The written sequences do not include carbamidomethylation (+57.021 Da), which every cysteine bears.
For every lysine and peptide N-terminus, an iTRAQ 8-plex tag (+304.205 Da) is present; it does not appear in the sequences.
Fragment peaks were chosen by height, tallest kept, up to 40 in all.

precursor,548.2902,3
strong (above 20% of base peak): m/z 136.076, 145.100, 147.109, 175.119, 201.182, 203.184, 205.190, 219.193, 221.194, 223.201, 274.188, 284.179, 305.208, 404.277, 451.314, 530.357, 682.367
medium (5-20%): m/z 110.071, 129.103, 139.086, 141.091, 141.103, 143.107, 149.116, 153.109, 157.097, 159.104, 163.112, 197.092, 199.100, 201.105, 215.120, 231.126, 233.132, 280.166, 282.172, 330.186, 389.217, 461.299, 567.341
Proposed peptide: VYDPSTSSLN(+0.98)VR
Confidence: secure
Close rivals: none
Chemical formula: C64[13C]7H115N18[15N]O25 | Monoisotopic mass: 1641.8517 Da | Explained intensity: 24% | Bonds covered: 6 of 11 | Neutral mass: 1641.849 Da | Order taken from the database: P4-L9
Peaks accounted for: 175.119 = y1, 274.188 = y2, 389.217 = y3, 404.277 = b1, 567.341 = b2, 682.367 = b3, 136.076 = imm(Y)

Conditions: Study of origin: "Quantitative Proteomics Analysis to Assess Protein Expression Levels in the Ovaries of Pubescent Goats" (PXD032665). Species of origin: Capra hircus. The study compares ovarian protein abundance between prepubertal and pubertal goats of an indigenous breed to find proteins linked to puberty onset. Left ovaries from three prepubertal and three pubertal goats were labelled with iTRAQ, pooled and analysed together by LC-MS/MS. The digest was prepared with trypsin. MS/MS acquired on Q Exactive HF.